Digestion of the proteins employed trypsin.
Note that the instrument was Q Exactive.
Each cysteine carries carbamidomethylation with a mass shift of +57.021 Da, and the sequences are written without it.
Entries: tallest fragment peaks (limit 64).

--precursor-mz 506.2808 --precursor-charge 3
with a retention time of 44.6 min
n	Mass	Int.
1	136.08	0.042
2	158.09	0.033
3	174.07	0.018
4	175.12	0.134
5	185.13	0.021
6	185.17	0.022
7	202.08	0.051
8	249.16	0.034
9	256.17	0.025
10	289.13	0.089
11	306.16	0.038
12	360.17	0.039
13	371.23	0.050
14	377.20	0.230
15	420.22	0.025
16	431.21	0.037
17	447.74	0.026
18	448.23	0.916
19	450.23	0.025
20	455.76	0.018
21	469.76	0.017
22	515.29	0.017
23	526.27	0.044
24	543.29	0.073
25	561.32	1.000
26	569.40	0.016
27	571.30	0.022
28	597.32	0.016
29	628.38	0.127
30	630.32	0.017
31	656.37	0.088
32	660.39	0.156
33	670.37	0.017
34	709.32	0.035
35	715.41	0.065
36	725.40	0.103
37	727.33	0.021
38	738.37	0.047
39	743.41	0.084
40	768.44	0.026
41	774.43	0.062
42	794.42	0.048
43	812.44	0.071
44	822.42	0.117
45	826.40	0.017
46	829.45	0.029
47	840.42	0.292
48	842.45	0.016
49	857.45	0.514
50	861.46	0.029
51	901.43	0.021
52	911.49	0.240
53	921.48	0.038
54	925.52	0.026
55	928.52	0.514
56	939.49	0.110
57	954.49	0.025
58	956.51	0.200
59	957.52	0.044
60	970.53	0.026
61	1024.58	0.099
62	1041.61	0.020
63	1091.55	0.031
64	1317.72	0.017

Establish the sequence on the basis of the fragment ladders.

The precursor at m/z 506.2808, charge 3+, has a neutral mass of 1515.821 Da.

For the y series, read from the C-terminus and start from water plus a proton (19.018):
y1 175.12: +156.10 = R
y2 306.16: +131.04 = M
y3 377.20: +71.04 = A
y4 448.23: +71.03 = A
y5 561.32: +113.09 = L/I
y6 660.39: +99.07 = V
y7 774.43: +114.04 = N
y8 861.46: +87.03 = S
Step from the last y ion to MH+: 655.37 = a gap of unknown composition

b ions in order from the N-terminus, measured from a proton (1.007):
b 543.29: +542.28 = a gap of unknown composition
b 656.37: +113.08 = L/I
b 743.41: +87.04 = S
b 857.45: +114.04 = N
b 956.51: +99.06 = V

Reading, N- to C-terminus: [542.28]LSNVLAAMR (unresolved stretches are given as masses). L is written for L/I.

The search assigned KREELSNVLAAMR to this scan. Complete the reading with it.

KREE accounts for the 542.28 gap (calc. 542.281).
Calculated mass 1515.819 Da; observed 1515.821 Da.

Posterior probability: 0.99
Annotated peaks: {"y1-NH3+": 158.09, "y1+": 175.12, "internal-LA": 185.13, "internal-SN": 202.08, "internal-LAA": 256.17, "y2-NH3+": 289.13, "y2+": 306.16, "y3-NH3+": 360.17, "y3+": 377.20, "b7-H2O++": 420.22, "y4-NH3+": 431.21, "y4+": 448.23, "b8-H2O++": 469.76, "a4+": 515.29, "b4+": 543.29, "y5+": 561.32, "a5+": 628.38, "b5+": 656.37, "y6+": 660.39, "a6+": 715.41, "b6-H2O+": 725.40, "b6+": 743.41, "y7+": 774.43, "a7+": 829.45, "b7-NH3+": 840.42, "b7+": 857.45, "y8+": 861.46, "a8+": 928.52, "b8-NH3+": 939.49, "b8+": 956.51, "y9-NH3+": 957.52}